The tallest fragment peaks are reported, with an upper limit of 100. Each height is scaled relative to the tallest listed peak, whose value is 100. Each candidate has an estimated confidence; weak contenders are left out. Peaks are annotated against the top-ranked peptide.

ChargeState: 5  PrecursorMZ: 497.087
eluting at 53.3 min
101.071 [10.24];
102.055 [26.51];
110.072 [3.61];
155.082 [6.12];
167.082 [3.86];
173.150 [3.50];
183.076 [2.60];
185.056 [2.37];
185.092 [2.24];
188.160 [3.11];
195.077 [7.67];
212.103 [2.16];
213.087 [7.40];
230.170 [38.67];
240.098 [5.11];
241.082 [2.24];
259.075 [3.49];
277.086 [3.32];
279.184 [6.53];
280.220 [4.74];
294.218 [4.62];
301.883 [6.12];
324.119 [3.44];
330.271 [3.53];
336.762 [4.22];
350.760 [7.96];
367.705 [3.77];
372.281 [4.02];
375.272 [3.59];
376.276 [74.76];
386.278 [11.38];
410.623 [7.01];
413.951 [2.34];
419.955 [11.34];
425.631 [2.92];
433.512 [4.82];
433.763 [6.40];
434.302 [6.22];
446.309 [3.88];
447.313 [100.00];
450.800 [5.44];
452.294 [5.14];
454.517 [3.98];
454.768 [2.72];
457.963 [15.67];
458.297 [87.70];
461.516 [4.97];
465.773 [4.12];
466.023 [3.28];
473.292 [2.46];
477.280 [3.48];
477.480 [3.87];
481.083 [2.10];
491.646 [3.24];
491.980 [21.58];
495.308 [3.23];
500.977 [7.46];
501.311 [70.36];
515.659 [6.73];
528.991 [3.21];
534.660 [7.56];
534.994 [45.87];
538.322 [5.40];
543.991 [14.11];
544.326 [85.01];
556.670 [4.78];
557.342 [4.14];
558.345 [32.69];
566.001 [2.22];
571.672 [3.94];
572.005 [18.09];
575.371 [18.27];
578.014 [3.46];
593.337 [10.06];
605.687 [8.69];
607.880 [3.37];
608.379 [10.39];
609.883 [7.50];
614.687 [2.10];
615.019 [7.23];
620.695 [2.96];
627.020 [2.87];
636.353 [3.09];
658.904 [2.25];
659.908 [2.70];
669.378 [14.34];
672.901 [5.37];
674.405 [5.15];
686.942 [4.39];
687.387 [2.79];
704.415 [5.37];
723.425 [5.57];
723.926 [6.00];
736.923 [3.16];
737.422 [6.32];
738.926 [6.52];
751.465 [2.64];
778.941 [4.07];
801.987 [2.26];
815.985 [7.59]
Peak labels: 376.276 is y1 | 447.313 is y2 | 575.371 is y3 | 704.415 is y4 | 294.218 is b1^2 | 350.760 is b2^2 | 386.278 is b3^2 | 450.800 is b4^2 | 419.955 is b5^3 | 686.942 is b6^2 | 458.297 is b6^3 | 751.465 is b7^2 | 501.311 is b7^3 | 815.985 is b8^2 | 544.326 is b8^3 | 593.337 is b9^3 | 636.353 is b10^3 | 558.345 is y3-NH3 | 687.387 is y4-NH3 | 259.075 is internal EM(+15.99)-H2O | 277.086 is internal EM(+15.99) | 473.292 is internal K(+229.16)D | 101.071 is imm. Q | 102.055 is imm. E | 230.170 is cleaved tag
Leading candidate: (+229.16)-K(+229.16)LAEK(+229.16)DEEM(+15.99)EQAK(+229.16)
Posterior probability: 99%
Chemical formula: C96[13C]16H189N21[15N]4O34S; Calculated monoisotopic mass: 2480.3968 Da; Share of listed intensity explained: 59%; Stretches of unproven order: none

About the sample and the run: The sample comes from Mus musculus. Experimental condition: material: heart; mixed conditions: sexes and strains or genotypes in one TMT set; fraction: 3. The peptides come from proteins digested with trypsin. Acquisition: HCD on Q Exactive HF.